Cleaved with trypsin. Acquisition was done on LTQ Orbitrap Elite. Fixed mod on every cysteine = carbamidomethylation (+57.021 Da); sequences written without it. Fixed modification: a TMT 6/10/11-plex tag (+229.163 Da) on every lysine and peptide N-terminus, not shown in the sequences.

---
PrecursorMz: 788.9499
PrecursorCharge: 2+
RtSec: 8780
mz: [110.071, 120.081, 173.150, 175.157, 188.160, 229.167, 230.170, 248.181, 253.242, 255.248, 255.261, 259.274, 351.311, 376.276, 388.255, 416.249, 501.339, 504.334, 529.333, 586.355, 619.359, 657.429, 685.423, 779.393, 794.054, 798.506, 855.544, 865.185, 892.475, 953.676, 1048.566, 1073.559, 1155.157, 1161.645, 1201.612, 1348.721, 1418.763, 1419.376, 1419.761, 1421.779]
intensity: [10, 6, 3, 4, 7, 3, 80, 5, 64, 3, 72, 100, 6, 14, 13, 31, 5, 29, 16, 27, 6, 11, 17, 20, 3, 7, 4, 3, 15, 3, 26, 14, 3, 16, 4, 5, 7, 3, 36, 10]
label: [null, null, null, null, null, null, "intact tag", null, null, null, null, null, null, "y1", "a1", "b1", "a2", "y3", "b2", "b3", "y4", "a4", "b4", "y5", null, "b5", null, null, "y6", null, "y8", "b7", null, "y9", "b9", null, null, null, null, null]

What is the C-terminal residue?
That is lysine (K).

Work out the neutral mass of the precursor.
1575.885 Da = 2 × (m/z − 1.00728).

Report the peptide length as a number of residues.
10 residues in total.

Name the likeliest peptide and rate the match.
WIGVICDGAK
Reliability: 0.99

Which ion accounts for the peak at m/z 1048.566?
At m/z 1048.566 the ion is y8, which denotes the last 8 residues (GVICDGAK), charge 1+.